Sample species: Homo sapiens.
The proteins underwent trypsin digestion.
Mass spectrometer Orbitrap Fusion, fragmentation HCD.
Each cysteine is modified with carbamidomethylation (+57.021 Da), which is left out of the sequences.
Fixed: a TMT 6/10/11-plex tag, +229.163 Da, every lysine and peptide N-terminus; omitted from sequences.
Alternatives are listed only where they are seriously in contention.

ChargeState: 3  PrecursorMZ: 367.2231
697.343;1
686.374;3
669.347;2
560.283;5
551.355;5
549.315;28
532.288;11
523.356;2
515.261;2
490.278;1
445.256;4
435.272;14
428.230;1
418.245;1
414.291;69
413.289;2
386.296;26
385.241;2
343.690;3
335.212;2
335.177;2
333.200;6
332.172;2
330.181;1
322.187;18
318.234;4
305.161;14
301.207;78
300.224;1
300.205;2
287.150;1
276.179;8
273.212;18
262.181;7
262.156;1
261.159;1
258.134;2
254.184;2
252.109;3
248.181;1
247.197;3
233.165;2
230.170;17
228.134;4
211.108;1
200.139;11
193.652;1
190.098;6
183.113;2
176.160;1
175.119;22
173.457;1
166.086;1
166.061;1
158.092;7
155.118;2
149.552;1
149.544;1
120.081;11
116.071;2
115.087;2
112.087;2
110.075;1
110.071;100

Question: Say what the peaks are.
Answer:
y1 +R	175.119
y2 +F	322.187
y3 +I	435.272
y4 +N	549.315
y5 +H	686.374
y5^2	343.690
b1 +A	301.207
b2 +I	414.291
b3 +H	551.355
b3^2	276.179
b4^2 +N	333.200
y1-NH3	158.092
y2-NH3	305.161
y3-NH3	418.245
y4-NH3	532.288
y5-NH3	669.347
y5-NH3^2	335.177
a1	273.212
a2	386.296
a3	523.356
NI-CO internal	200.139
NI internal	228.134
IF-CO internal	233.165
HN internal	252.109
IF internal	261.159
imm. H	110.071
imm. R-NH3	112.087
imm. F	120.081
intact tag	230.170

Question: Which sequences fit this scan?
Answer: AIHNIFR
Reliability: 0.99
Competing matches: none

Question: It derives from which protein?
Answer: DCC-interacting protein 13-alpha (APPL1, Q9UKG1), residues 533 to 539 (other genes whose proteins hold it: 1).

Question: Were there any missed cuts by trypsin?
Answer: None.

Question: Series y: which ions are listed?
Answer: y1, y2, y3, y4 and y5.

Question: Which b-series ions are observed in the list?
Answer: b1, b2, b3 and b4.